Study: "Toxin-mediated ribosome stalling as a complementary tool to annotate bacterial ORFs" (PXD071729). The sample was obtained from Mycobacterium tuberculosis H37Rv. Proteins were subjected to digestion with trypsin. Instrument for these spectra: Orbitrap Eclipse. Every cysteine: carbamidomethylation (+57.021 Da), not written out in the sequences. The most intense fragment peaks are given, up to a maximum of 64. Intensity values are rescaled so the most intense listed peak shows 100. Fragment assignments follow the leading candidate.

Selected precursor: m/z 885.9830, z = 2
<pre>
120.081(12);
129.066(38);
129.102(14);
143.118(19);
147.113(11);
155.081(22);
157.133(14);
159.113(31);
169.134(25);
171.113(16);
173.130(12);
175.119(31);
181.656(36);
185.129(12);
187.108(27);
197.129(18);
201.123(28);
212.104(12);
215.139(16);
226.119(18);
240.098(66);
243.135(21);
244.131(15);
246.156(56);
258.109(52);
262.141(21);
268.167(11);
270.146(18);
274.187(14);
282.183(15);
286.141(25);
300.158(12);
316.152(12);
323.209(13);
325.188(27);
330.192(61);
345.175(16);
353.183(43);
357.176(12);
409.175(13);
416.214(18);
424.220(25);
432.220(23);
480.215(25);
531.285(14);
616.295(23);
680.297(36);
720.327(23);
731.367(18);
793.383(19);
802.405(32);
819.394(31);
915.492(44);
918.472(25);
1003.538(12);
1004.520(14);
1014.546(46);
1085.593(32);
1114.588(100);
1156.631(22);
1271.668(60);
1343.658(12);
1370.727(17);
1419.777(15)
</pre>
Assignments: y1 +R = 175.119, y2 +A = 246.156, y4 +AD = 432.220, y7 +AID = 731.367, y8 +A = 802.405, y9 +L = 915.492, y11 +AV = 1085.593, y12 +A = 1156.631, y13 +D = 1271.668, y14 +V = 1370.727, b2 +IS = 201.123, b3-H2O = 282.183, a2 = 173.130, int. DAA = 258.109, int. VDA = 286.141, int. AID = 300.158, int. TVD = 316.152, int. VDAA = 357.176
Assignment: ISVTVDAAVLAAIDADAR (99%)
PTMs: none
Molecular formula: C76H131N21O27
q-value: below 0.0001
Source protein: Antitoxin Rv0298 (Rv0298, P9WJ09)
Location: 6-23
Protein's organism: Mycobacterium tuberculosis
Measured neutral mass: 1769.951 Da